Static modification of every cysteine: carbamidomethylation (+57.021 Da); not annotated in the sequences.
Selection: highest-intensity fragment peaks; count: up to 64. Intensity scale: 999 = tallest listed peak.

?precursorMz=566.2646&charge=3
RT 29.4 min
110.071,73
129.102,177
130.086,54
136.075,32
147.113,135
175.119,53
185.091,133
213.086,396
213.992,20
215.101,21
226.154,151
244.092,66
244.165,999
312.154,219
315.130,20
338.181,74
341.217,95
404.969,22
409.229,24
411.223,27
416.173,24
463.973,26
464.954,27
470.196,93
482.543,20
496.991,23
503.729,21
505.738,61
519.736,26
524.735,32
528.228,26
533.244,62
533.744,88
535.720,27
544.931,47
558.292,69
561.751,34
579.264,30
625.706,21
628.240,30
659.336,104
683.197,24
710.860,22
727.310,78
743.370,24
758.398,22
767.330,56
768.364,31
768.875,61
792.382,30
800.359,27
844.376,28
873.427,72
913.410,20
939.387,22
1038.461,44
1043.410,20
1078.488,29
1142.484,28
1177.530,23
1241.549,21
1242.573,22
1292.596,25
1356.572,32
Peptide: PDVVEM[Oxidation]HDVTAQDPK
Estimated confidence: 99%
Runners-up: nothing close
Formula: C71H113N19O27S; Theoretical neutral mass: 1695.7774 Da; Precursor mass error: -3.2 ppm; Intensity explained: 72%; Bond coverage: 11 of 14; Protein's organism: Homo sapiens; Order taken from the database: M6-H7, A11-D13
Annotation:
244.165  y2
213.086  b2
312.154  b3
129.102  y1-H2O
226.154  y2-H2O
147.113  y1
185.091  a2
659.336  y6
470.196  b8^2+
727.310  b13^2+
110.071  imm. H
873.427  y8
558.292  y5
244.092  internal QD
767.330  b14-NH3^2+
130.086  y1-NH3
544.931  p-CH4SO^3+
1038.461  b9
768.364  y14-CH4SO^2+
579.264  y10^2+
411.223  b4
800.359  y14^2+
519.736  b9^2+
758.398  y7
939.387  b8
215.101  internal DV
315.130  internal AQD

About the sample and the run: The sample was sourced from Homo sapiens. The proteins underwent trypsin digestion. The spectra were recorded with HCD fragmentation.